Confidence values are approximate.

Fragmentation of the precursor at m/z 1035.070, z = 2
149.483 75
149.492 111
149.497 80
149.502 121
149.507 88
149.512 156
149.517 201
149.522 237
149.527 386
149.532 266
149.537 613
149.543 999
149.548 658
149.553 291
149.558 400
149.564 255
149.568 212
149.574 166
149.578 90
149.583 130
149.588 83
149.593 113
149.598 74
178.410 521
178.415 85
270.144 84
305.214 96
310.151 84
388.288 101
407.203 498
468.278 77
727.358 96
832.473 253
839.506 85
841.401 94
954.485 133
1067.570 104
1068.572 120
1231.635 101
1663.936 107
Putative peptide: (tmtpro)-YSGDNIIYK(tmtpro)PPGH - highly likely, 90%
Elemental formula: C83[13C]14H147N19[15N]4O26 | Calculated mass: 2068.1239 Da | Share of listed intensity explained: 16% | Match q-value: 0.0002 | Protein: Endoplasmic reticulum resident protein 44 (ERP44, Q9BS26) | Location: 204-216 | Taxon: Homo sapiens | Neutral mass: 2068.125 Da | Cleavage: one end was not made by the enzyme
What each peak is:
whole tag	305.214
y3+	310.151
y4+	407.203
b1+	468.278
b4+	727.358
y5+	839.506
b5+	841.401
b6+	954.485
b7+	1067.570
b7+ isotope	1068.572

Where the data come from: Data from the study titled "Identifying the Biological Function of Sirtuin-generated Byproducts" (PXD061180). Sample from Homo sapiens. Experimental condition: strain: HCT116; material: cell lysate; extract: soluble fraction after 48-58 °C heat gradient; multiplexed treatments: water control, O-acetyl-ADP-ribose, ADP-ribose, nicotinamide, NAD, AMP (1 mM each). Proteolysis was carried out with trypsin. Spectra from Orbitrap Fusion Lumos, fragmentation method HCD.